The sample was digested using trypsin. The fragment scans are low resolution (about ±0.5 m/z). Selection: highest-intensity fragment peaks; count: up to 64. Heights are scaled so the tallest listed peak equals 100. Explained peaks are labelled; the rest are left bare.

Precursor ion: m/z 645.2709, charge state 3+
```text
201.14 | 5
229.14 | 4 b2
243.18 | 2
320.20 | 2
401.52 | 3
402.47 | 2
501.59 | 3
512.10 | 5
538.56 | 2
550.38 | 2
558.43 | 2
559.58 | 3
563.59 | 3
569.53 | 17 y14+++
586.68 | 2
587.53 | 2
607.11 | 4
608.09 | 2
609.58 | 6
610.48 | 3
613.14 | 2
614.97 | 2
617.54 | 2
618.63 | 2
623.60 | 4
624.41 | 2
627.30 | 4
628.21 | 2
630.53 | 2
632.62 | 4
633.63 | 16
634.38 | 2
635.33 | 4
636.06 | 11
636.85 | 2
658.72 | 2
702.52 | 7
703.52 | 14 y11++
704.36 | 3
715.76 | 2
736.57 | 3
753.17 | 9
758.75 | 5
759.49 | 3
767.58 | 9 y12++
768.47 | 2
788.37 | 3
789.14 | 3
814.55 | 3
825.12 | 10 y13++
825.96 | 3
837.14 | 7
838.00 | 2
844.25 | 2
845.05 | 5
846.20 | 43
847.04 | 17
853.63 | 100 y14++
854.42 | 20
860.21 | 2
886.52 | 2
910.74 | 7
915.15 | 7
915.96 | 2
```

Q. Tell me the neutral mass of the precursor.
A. 1932.791 Da, obtained as 3 × (m/z − 1.00728).

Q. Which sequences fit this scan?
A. DLGDQC[Carbamidomethyl]QDLSYPDHDR
Confidence: near certain, 99%